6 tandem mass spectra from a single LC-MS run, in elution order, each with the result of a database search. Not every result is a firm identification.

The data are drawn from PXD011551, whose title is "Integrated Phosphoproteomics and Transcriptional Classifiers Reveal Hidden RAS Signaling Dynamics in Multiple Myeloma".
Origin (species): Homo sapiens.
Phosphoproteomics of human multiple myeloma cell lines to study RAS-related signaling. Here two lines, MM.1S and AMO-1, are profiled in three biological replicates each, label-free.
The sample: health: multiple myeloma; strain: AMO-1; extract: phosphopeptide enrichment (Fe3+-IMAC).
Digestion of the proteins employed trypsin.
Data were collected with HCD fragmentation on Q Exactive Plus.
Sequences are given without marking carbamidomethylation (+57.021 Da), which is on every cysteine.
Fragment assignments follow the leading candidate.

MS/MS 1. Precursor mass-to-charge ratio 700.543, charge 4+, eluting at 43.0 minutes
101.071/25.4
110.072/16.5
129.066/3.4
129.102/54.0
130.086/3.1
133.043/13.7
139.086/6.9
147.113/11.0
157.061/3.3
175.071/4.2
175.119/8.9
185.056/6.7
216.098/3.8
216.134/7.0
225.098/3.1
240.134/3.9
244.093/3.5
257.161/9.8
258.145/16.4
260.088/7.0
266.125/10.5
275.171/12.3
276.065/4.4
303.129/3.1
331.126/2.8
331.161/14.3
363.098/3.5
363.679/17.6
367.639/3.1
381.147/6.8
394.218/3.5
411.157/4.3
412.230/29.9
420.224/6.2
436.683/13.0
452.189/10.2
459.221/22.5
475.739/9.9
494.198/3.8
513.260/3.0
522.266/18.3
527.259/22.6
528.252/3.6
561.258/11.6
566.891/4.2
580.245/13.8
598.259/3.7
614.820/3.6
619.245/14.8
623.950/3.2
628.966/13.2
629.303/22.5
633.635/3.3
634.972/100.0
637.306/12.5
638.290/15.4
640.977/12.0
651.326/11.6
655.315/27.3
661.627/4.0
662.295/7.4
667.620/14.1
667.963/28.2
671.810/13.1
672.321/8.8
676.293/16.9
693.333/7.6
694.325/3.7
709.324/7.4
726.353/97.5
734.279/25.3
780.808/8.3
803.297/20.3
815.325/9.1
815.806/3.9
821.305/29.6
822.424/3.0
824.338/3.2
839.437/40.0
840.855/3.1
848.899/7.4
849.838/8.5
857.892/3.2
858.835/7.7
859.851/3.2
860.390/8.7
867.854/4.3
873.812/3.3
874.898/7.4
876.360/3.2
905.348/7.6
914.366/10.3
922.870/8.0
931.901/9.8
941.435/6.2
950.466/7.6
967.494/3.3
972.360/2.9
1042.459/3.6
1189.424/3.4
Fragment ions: 101.071 is imm Q | 110.072 is imm H | 129.066 is int GA | 129.102 is y1-H2O | 130.086 is y1-NH3 | 133.043 is imm C(cam) | 147.113 is y1 | 157.061 is int SS-H2O | 175.071 is int SS | 216.098 is int SQ | 216.134 is b2 | 244.093 is int EN | 257.161 is y2-H2O | 258.145 is y2-NH3 | 260.088 is int SDG | 266.125 is int HQ | 275.171 is y2 | 276.065 is int CD | 303.129 is int SSQ | 331.126 is int ENS | 331.161 is b3 | 363.098 is int CDS | 363.679 is y6(2+) | 367.639 is b7(2+) | 394.218 is y3-H2O | 411.157 is b8(2+) | 412.230 is y3 | 420.224 is y7(2+) | 452.189 is int AQDH | 459.221 is b5 | 475.739 is y8-NH3(2+) | 494.198 is b10-H2O(2+) | 527.259 is y4 | 619.245 is b6 | 637.306 is y5-H2O | 638.290 is y5-NH3 | 655.315 is y5 | 709.324 is y6-NH3 | 726.353 is y6 | 734.279 is b7 | 780.808 is b15-H3PO4(2+) | 803.297 is b8-H2O | 821.305 is b8 | 824.338 is b16-H3PO4(2+) | 839.437 is y7 | 848.899 is y15-H3PO4(2+) | 867.854 is b17-H3PO4(2+) | 950.466 is y8-NH3 | 967.494 is y8 | 972.360 is b18-NH3(2+)
Possible identities:
* KSDGACDSPSS[Phospho]DKENSSQIAQDHQK (low)
* KSDGACDSPS[Phospho]SDKENSSQIAQDHQK (very low)
* KSDGACDSPSSDKENS[Phospho]SQIAQDHQK (very low)
* KSDGACDSPSSDKENSS[Phospho]QIAQDHQK (very low)

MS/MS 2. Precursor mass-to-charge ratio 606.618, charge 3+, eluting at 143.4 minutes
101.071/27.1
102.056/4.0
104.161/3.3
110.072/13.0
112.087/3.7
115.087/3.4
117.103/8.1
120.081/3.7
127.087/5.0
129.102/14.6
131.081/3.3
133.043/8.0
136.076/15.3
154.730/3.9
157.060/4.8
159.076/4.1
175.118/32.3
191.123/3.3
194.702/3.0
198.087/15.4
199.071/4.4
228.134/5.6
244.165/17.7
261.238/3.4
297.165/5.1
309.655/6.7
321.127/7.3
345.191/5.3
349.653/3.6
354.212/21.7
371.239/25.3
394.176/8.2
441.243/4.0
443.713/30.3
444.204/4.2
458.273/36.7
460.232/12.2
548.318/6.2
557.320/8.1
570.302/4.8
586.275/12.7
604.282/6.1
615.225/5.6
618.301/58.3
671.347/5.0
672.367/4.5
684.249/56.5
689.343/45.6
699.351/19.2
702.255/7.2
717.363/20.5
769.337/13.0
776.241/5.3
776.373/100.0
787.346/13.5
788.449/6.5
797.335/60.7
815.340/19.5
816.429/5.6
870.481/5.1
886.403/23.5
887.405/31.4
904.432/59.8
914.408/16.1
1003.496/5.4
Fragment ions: 101.071 is imm Q | 112.087 is imm R-NH3 | 131.081 is int SA-CO | 133.043 is imm C(cam) | 136.076 is imm Y | 159.076 is int SA | 175.118 is y1 | 228.134 is int VQ | 297.165 is b3-H3PO4 | 309.655 is y5(2+) | 354.212 is y3-NH3 | 371.239 is y3 | 441.243 is y4-NH3 | 443.713 is y8-H2O(2+) | 444.204 is y8-NH3(2+) | 458.273 is y4 | 460.232 is b4-H3PO4 | 604.282 is b6-H3PO4 | 615.225 is b5 | 618.301 is y5 | 684.249 is b6-H2O | 689.343 is y6 | 702.255 is b6 | 717.363 is b7-H3PO4 | 776.373 is y7 | 787.346 is y14-NH3(2+) | 797.335 is b7-H2O | 815.340 is b7 | 816.429 is b8-H3PO4 | 886.403 is y8-H2O | 887.405 is y8-NH3 | 904.432 is y8 | 914.408 is b8 | 1003.496 is y9
Possible identities:
* ARS[Phospho]YGSLVQSACSPVR (high)
Backbone bonds with an ion: 10 of 15

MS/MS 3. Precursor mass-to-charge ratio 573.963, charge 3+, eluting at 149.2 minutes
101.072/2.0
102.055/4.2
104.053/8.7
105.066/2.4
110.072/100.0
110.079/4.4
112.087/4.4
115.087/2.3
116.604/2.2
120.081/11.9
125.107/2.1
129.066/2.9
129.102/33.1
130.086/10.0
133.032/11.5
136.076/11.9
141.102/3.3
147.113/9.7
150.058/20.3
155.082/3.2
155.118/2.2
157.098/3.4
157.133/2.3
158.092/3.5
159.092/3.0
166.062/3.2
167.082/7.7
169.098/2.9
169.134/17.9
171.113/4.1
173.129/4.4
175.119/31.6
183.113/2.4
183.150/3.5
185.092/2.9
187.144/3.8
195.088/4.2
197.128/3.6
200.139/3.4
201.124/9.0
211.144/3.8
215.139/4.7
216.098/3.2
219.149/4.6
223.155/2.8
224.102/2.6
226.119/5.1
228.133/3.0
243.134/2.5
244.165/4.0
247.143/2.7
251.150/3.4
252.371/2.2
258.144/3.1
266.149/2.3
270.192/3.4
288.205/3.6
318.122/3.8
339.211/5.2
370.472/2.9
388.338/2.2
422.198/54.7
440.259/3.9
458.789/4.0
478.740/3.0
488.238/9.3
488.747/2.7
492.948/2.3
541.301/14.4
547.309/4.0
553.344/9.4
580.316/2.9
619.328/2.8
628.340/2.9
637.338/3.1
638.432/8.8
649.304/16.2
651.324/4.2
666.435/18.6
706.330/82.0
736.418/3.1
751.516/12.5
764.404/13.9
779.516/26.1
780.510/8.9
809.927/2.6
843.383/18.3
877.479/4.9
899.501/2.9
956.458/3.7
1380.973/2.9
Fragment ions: 110.072 is imm H | 112.087 is imm R-NH3 | 158.092 is y1-NH3 | 173.129 is int TV-CO | 175.119 is y1 | 183.113 is int TV-H2O | 187.144 is int TL-CO | 195.088 is int HG | 197.128 is int TL-H2O | 201.124 is int TV | 215.139 is int TL | 216.098 is int GGT | 223.155 is int LH-CO | 251.150 is int LH | 258.144 is int GTV | 270.192 is b2 | 318.122 is y2-NH3 | 339.211 is b3-H3PO4 | 422.198 is y8(2+) | 440.259 is b4-H3PO4 | 458.789 is b8-H3PO4(2+) | 478.740 is y9(2+) | 541.301 is p-H3PO4(3+) | 553.344 is b5-H3PO4 | 649.304 is y6 | 651.324 is b5 | 666.435 is b6-H3PO4 | 706.330 is y7 | 764.404 is b6 | 779.516 is b7-H3PO4 | 843.383 is y8 | 877.479 is b7 | 956.458 is y9
Possible identities:
* RLS[Phospho]TLILHGGGTVCR (medium)
* RLST[Phospho]LILHGGGTVCR (very low)

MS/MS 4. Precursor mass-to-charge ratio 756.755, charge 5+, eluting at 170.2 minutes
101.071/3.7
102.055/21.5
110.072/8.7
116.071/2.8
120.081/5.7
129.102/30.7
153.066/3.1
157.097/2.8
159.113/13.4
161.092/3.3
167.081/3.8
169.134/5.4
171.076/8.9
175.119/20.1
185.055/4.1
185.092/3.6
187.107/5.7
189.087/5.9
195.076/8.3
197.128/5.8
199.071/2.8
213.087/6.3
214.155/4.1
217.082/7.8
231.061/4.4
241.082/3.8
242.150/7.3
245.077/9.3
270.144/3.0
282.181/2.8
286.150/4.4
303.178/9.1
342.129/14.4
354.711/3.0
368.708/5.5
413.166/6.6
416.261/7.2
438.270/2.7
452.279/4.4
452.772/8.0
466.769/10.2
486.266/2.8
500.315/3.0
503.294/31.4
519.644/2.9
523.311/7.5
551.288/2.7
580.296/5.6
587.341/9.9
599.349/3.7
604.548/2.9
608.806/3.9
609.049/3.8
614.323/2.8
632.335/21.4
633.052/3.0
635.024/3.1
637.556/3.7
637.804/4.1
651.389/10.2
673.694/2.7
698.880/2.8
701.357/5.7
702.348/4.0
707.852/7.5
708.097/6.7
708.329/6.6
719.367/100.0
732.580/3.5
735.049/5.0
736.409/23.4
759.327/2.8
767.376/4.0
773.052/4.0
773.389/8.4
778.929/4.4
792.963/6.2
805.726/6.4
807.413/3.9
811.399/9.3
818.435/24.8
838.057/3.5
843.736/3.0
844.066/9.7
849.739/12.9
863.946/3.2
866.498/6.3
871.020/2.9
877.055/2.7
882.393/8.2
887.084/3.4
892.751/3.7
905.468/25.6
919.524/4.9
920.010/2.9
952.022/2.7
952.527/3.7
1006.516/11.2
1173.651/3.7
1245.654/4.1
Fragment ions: 101.071 is imm Q | 102.055 is imm E | 110.072 is imm H | 120.081 is imm F | 157.097 is int PS-CO | 159.113 is int SV-CO | 161.092 is int TS-CO | 167.081 is int PS-H2O | 169.134 is int PV-CO | 171.076 is int TS-H2O | 175.119 is y1 | 185.092 is int PS | 187.107 is int SV | 189.087 is int TS | 197.128 is int PV | 199.071 is int SE-H2O | 214.155 is int QL-CO | 217.082 is int SE | 231.061 is int DD | 242.150 is int QL | 245.077 is int DE | 286.150 is y2-NH3 | 303.178 is y2 | 368.708 is b6(2+) | 416.261 is y3 | 438.270 is int PVLQ | 466.769 is b8(2+) | 486.266 is b4 | 503.294 is y4 | 523.311 is b9(2+) | 587.341 is b10(2+) | 599.349 is b5 | 614.323 is y5-H2O | 632.335 is y5 | 635.024 is b17(3+) | 651.389 is b11(2+) | 701.357 is y6-H2O | 702.348 is y6-NH3 | 719.367 is y6 | 736.409 is b6 | 767.376 is b20(3+) | 792.963 is b14(2+) | 818.435 is y7 | 844.066 is b22(3+) | 866.498 is b15(2+) | 882.393 is b23(3+) | 905.468 is y8 | 952.022 is b17(2+) | 952.527 is b17(2+) M+1 | 1006.516 is y9
Possible identities:
* KTQQLHPVLQKPSVFGNDS[Phospho]DDDDETSVSESLQR (fairly high)
Backbone bonds with an ion: 22 of 32

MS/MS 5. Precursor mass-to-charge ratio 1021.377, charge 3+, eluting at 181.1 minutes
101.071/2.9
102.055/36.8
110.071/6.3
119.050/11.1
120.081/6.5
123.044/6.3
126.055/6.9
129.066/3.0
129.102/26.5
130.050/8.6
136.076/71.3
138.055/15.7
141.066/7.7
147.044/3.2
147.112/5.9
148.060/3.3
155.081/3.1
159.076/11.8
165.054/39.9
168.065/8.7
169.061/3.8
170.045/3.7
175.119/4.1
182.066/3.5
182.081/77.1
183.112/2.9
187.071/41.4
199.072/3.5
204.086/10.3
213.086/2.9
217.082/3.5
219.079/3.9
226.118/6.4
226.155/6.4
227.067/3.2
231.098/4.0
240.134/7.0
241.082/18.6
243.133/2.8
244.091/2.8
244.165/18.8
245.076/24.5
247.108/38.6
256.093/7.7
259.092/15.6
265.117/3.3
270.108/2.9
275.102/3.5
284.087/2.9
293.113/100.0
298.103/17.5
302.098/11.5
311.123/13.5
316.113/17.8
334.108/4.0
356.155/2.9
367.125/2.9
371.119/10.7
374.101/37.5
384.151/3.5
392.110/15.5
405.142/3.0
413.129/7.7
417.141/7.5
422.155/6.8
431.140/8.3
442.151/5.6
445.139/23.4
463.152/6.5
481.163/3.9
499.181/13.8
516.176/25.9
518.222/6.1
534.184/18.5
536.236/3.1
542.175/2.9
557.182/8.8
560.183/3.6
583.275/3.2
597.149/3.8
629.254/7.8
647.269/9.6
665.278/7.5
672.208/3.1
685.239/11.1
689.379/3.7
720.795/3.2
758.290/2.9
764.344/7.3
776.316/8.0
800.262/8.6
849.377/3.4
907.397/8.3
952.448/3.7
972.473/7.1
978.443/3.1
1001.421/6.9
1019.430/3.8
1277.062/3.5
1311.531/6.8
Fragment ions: 101.071 is int GA-CO | 102.055 is a1 | 129.066 is int GA | 136.076 is imm Y | 159.076 is int AD-CO | 182.081 is y1 | 187.071 is int AD | 217.082 is a2 | 219.079 is int M[Oxidation]A | 227.067 is b2-H2O | 231.098 is int EE-CO | 241.082 is int EE-H2O | 243.133 is int LE | 244.091 is int GAD | 245.076 is b2 | 259.092 is int EE | 284.087 is int DGE-H2O | 293.113 is y2-H2O | 298.103 is int EGE-H2O | 302.098 is int DGE | 311.123 is y2 | 316.113 is int EGE | 334.108 is int DM[Oxidation]A | 374.101 is b3-H2O | 392.110 is b3 | 405.142 is int DM[Oxidation]AA | 422.155 is y3-H2O | 431.140 is int GEDE | 445.139 is b4-H2O | 463.152 is b4 | 516.176 is b5-H2O | 534.184 is b5 | 536.236 is int EKDY | 583.275 is b6-CH4SO | 629.254 is b6-H2O | 647.269 is b6 | 720.795 is b12(2+) | 758.290 is b7-H2O | 776.316 is b7 | 1001.421 is b9-H2O | 1019.430 is b9 | 1311.531 is b11
Possible identities:
* EDM[Oxidation]AALEKDYEEVGADS[Phospho]ADGEDEGEEY (fairly high)
Backbone bonds with an ion: 11 of 26

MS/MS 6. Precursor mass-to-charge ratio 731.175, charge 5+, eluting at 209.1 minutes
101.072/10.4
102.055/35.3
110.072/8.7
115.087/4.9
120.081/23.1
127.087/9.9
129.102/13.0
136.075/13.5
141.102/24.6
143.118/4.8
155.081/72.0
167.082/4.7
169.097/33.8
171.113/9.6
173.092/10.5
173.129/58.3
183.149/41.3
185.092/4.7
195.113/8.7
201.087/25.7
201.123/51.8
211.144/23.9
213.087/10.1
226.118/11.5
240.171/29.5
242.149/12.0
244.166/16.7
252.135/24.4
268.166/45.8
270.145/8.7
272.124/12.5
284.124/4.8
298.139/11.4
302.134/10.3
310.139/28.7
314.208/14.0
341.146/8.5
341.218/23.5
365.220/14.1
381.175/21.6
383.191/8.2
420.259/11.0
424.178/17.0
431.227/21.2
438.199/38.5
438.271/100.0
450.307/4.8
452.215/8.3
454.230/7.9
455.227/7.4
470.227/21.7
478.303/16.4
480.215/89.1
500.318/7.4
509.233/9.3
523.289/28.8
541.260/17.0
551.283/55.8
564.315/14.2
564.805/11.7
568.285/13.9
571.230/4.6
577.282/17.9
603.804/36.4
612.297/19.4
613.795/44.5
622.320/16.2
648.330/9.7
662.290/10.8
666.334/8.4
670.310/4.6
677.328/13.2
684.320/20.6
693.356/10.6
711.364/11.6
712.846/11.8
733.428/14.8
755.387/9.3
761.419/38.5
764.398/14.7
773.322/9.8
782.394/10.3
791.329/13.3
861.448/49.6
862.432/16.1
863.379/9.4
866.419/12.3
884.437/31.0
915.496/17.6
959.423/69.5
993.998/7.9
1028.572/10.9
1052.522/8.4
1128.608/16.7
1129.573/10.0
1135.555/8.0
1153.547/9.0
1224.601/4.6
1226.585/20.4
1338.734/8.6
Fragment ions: 102.055 is imm E | 129.102 is y1-H2O | 171.113 is y3(2+) | 173.129 is a2 | 201.123 is b2 | 242.149 is int AAV | 244.166 is y2 | 252.135 is int PAT-H2O | 268.166 is int LGP | 270.145 is int PAT | 272.124 is int AEA | 284.124 is int PDA | 298.139 is int AEP | 302.134 is int TAE | 310.139 is int PPD | 314.208 is b3 | 341.146 is int PDAG | 341.218 is y3 | 365.220 is int VAPP | 381.175 is int APPD | 383.191 is int LGPD | 420.259 is y4-H2O | 431.227 is y9-H3PO4(2+) | 438.199 is int PPDAG | 438.271 is y4 | 454.230 is int PDAGL | 470.227 is int PATAE | 478.303 is int PLPGL | 480.215 is y9(2+) | 541.260 is int PATAEA | 551.283 is int PPDAGL | 564.315 is y6-H3PO4 | 564.805 is y12-H3PO4(2+) | 613.795 is y12(2+) | 662.290 is y6 | 693.356 is y7-H3PO4 | 755.387 is b8 | 764.398 is y8-H3PO4 | 773.322 is y7-H2O | 791.329 is y7 | 861.448 is y9-H3PO4 | 866.419 is b9-H2O | 884.437 is b9 | 959.423 is y9 | 993.998 is y20(2+) | 1052.522 is b11 | 1128.608 is y12-H3PO4 | 1135.555 is b12-H2O | 1224.601 is b13 | 1226.585 is y12 | 1338.734 is y14-H3PO4
Possible identities:
* TVLGPDTAEPATAEAAVAPPDAGLPLPGLPAEGS[Phospho]PPPK (fairly high)
Backbone bonds with an ion: 14 of 37